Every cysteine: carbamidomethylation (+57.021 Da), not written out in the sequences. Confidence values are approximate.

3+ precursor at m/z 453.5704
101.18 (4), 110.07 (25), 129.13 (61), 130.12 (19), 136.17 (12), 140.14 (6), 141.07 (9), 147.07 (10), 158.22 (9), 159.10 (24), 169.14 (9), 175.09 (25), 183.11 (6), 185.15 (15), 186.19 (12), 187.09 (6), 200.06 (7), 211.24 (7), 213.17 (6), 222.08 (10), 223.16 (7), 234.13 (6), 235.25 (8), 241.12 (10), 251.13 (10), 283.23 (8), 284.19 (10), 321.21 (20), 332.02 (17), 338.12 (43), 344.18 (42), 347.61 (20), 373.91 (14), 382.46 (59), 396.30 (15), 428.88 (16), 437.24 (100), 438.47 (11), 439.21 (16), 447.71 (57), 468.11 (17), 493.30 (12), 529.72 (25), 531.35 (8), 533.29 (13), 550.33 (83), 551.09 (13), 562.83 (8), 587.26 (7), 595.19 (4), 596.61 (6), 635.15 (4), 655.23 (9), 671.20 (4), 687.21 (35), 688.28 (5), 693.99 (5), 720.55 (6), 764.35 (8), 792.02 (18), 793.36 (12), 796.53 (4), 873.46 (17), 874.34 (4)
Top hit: QGDGKWHLVYR (99%)
PTMs: none
Intensity explained: 49%
Cleavages seen: 8 of 10
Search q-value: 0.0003
Precursor neutral mass: 1357.689 Da
Residues whose order the peaks leave open: Q1-G2, G4-K5
Matched peaks: 175.09 (y1 +R); 338.12 (y2 +Y); 437.24 (y3 +V); 550.33 (y4 +L); 687.21 (y5 +H); 344.18 (y5++); 873.46 (y6 +W); 529.72 (y8++ +GK); 587.26 (y9++ +D); 533.29 (y4-NH3); 396.30 (b7-H2O++); 101.18 (a1); 447.71 (precursor-H2O+++); 110.07 (Imm-H); 136.17 (Imm-Y); 159.10 (Imm-W); 688.28 (y5 isotope); 874.34 (y6 isotope)

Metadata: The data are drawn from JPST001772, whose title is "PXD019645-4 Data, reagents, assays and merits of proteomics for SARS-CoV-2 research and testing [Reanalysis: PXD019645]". Proteolysis: trypsin. Source instrument: Orbitrap Fusion Lumos. MS2 resolution: low (0.5 m/z tolerance).